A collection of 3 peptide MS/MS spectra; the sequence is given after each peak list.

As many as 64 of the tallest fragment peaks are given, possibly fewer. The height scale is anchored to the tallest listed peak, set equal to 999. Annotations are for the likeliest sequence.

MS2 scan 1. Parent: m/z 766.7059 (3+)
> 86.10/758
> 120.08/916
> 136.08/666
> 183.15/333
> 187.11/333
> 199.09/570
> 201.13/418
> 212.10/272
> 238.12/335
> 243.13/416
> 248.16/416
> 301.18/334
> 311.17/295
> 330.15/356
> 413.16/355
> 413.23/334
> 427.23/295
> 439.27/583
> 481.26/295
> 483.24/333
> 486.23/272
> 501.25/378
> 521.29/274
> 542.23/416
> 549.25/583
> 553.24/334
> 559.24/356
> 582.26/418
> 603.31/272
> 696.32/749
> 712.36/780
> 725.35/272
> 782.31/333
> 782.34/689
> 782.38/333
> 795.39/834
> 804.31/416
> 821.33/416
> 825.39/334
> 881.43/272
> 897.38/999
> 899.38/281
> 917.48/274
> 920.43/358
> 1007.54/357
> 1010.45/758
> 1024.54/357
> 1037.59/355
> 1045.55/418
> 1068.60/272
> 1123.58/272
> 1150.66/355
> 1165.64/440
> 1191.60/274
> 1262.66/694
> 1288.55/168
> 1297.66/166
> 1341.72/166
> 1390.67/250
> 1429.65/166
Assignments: y2 +TK = 248.16, y5 +EGD = 549.25, y6 +F = 696.32, y7 +V = 795.39, y9 +VL = 1007.54, y12 +PTG = 1262.66, b8-H2O = 804.31, L/I immonium = 86.10, F immonium = 120.08, Y immonium = 136.08
Match: DGNDYSLGLTPTGVLVFEGDTK
Certainty: 0.90
PTMs: none
Calculated monoisotopic mass: 2297.1063 Da

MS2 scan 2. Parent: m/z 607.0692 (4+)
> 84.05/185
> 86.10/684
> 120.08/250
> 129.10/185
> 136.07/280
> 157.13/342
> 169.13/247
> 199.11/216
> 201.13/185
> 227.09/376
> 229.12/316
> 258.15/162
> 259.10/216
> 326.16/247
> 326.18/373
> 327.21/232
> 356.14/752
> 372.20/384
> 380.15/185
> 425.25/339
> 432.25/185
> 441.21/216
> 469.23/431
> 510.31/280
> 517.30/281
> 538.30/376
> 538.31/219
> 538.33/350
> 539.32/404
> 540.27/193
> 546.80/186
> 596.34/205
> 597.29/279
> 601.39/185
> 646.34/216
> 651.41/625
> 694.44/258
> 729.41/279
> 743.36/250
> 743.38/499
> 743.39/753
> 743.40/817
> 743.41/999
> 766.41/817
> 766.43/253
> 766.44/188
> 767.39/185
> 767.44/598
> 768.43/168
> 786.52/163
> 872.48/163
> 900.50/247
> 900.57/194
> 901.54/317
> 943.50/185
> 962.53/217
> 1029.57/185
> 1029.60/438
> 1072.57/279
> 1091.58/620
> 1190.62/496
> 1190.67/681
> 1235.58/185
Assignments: y4 = 517.30, y5 +E = 646.34, y6 +P = 743.40, y6^2 = 372.20, y8 +SL = 943.50, y9 +E = 1072.57, b3 +RLG = 327.21, b6 +PGG = 538.31, b7 +L = 651.41, b8 +D = 766.43, b9^2 +P = 432.25, b10 +V = 962.53, b11 +E = 1091.58, b12 +V = 1190.67, y1-H2O = 129.10, y2-NH3 = 258.15, int YES = 380.15, int LPEE = 469.23, int PEELQ = 597.29, E-H2O immonium = 84.05, L/I immonium = 86.10, Y immonium = 136.07
Match: RLGPGGLDPVEVYESLPEELQK
Certainty: 0.99
PTMs: none
Calculated monoisotopic mass: 2424.2537 Da

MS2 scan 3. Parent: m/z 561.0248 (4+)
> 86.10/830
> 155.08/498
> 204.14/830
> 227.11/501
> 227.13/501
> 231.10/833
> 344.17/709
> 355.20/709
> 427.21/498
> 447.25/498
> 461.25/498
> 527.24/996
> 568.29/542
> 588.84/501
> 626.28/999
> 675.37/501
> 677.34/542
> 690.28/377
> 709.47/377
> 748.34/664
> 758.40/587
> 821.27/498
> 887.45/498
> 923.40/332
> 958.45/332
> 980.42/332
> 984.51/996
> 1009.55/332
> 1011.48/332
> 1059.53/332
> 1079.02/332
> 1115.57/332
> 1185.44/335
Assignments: y4 = 527.24, y5 +V = 626.28, y8 +GQF = 958.45, y13^2 = 748.34, b2 +TE = 231.10, b6 = 675.37
Match: TELFIAAEGIHTGQFVYC(cam)GK
Certainty: 0.90
PTMs: carbamidomethylation on C18
Calculated monoisotopic mass: 2240.0936 Da

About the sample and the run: Biological source: Homo sapiens. Digestion protease: trypsin. Spectrometer: TripleTOF 5600.